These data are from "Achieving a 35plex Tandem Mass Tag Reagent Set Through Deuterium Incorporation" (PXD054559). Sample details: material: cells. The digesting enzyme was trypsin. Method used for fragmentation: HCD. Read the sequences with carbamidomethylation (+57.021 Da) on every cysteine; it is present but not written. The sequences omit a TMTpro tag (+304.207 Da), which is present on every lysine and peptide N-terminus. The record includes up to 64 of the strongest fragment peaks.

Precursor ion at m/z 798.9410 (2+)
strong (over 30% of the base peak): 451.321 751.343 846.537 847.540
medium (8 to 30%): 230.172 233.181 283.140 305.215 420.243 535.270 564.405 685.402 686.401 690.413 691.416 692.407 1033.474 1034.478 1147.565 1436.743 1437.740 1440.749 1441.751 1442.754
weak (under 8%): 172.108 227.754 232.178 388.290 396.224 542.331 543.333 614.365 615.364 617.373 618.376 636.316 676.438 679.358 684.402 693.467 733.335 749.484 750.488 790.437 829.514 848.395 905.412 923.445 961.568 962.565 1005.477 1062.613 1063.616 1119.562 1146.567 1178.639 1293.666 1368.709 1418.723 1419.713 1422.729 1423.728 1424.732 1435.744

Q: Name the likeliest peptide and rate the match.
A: DDTDPGQLK [firm, 99%]

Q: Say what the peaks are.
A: 283.140: PGQ internal, 305.215: intact tag, 396.224: PGQL internal, 420.243: b1, 451.321: y1, 535.270: b2, 564.405: y2, 636.316: b3, 733.335: b4-18, 749.484: y4, 751.343: b4, 829.514: y5-17, 846.537: y5, 848.395: b5, 905.412: b6, 961.568: y6, 1005.477: a7, 1033.474: b7, 1062.613: y7, 1146.567: b8

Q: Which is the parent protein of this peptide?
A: Origin recognition complex subunit 5 (ORC5, O43913), residues 284 to 292.

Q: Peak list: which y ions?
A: y1, y2, y4, y5, y6 and y7.